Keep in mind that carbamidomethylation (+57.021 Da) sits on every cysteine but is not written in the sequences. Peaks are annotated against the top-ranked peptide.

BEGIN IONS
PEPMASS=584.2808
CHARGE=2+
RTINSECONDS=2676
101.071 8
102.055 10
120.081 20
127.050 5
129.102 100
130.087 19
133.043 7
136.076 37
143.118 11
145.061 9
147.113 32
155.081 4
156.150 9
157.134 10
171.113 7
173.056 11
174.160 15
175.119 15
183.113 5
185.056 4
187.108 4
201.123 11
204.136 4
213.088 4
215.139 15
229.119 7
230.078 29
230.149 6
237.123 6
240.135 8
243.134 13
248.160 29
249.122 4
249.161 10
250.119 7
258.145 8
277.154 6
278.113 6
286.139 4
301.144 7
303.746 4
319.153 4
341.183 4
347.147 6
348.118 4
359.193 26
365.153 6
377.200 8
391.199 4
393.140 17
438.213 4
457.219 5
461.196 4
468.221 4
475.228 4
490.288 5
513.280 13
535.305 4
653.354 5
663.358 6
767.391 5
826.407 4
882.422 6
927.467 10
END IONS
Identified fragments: {"129.102": "y1-H2O", "136.076": "imm. Y", "147.113": "y1", "248.160": "y2", "359.193": "y3-H2O", "130.087": "y1-NH3", "393.140": "int. DNY", "173.056": "b2", "102.055": "imm. E", "145.061": "a2", "377.200": "y3", "258.145": "a3", "882.422": "y7", "230.149": "y2-H2O", "767.391": "y6", "490.288": "y4", "653.354": "y5", "391.199": "int. NYL", "286.139": "b3"}
Best candidate: DGLDNYLETK (99%)
Formula: C50H78N12O20 | Error: +1.3 ppm | Share of listed intensity explained: 50% | Bond coverage: 8 of 9 | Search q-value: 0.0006 | Measured neutral mass: 1166.547 Da

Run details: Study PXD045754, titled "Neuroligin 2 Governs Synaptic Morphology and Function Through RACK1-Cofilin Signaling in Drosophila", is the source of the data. The sample analysed here came from Drosophila melanogaster. Recorded for this sample: extract: affinity pull-down. Enzyme: trypsin. Note that the data were acquired on Q Exactive with HCD fragmentation.